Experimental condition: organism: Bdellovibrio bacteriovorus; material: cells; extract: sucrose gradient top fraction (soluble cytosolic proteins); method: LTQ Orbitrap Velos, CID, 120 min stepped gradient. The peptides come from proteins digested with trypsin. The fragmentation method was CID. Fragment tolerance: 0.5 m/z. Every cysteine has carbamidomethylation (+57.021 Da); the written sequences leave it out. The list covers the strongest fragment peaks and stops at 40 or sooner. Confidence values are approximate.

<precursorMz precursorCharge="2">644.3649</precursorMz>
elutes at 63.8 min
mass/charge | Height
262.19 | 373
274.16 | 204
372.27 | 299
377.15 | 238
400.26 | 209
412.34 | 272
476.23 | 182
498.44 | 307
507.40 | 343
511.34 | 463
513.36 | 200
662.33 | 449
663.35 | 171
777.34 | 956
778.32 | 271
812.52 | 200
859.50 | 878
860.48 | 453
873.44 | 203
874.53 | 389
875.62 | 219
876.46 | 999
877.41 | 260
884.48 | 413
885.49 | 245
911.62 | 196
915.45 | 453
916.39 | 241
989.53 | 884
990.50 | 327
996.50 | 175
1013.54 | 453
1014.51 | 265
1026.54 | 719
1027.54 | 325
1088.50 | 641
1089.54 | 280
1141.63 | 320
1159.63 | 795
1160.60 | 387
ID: KAVLVDSVVDDK
How sure: 90%
Mods: none | Elemental formula: C56H98N14O20 | Monoisotopic mass: 1286.7082 Da | Precursor error: +5.5 ppm | Protein match: Large ribosomal subunit protein uL4 (rplD, P61061) | Residues: 149-160 | Protein's organism: Bdellovibrio bacteriovorus | Observed mass: 1286.715 Da | Order taken from the database: S7-V8
Labelled peaks:
876.46 y8+
777.34 y7+
989.53 y9+
1159.63 y11+
1026.54 b10+
1088.50 y10+
511.34 b5+
662.33 y6+
1160.60 y11+ 13C
262.19 y2+
990.50 y9+ 13C
1027.54 b10+ 13C
1141.63 b11+
1089.54 y10+ 13C
412.34 b4+
778.32 y7+ 13C
877.41 y8+ 13C
377.15 y3+
812.52 b8+
911.62 b9+
476.23 y4+
663.35 y6+ 13C